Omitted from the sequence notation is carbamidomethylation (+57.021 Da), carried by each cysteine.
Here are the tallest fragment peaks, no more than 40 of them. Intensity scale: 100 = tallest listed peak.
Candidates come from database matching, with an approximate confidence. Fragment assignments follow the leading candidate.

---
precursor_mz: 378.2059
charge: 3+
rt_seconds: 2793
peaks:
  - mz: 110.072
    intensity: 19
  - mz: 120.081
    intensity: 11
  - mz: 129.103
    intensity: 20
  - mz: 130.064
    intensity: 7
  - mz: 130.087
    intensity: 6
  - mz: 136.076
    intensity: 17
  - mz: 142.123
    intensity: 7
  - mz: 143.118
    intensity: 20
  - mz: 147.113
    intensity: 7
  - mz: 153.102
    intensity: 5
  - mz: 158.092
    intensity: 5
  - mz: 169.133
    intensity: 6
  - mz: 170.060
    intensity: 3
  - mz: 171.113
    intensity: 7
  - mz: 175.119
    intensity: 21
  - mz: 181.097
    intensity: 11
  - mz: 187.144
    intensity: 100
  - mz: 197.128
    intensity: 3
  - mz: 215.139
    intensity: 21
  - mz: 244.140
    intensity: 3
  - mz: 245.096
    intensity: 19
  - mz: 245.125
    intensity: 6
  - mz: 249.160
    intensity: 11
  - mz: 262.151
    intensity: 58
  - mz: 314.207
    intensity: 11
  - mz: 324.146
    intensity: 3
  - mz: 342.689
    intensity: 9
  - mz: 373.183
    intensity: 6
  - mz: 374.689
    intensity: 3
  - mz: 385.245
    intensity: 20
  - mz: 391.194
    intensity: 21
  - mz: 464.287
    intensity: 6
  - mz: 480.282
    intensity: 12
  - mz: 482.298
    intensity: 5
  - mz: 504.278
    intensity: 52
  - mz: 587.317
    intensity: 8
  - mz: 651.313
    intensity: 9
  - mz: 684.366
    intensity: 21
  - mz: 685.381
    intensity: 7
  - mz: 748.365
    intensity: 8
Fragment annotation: y1 +R (175.119) | y2 +S (262.151) | y3 +E (391.194) | y4 +L (504.278) | y5 +M[Oxidation] (651.313) | y6 +P (748.365) | y6^2 (374.689) | b2 +TI (215.139) | b3 +V (314.207) | b4 +A (385.245) | b5 +P (482.298) | y1-NH3 (158.092) | y2-H2O (244.140) | y2-NH3 (245.125) | y3-H2O (373.183) | y5-CH4SO (587.317) | y6-CH4SO (684.366) | y6-CH4SO^2 (342.689) | b2-H2O (197.128) | b5-H2O (464.287) | a2 (187.144) | internal-VA-CO (143.118) | internal-VA (171.113) | internal-PM[Oxidation] (245.096)
Best candidate: TIVAPM[Oxidation]LESR
Posterior probability: 99%
Could also be: -
Chemical formula: C48H85N13O16S | Calculated mass: 1131.5958 Da | Error: +0.1 ppm | Share of listed intensity explained: 74% | Bond coverage: 8 of 9 | Protein: Procollagen galactosyltransferase 2 (COLGALT2, Q8IYK4) | Position in protein: 187-196 | Species: Homo sapiens | Measured neutral mass: 1131.596 Da | Order not fixed by the main ion series: T1-I2

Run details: Organism: Homo sapiens. The peptides come from proteins digested with trypsin. These are HCD spectra.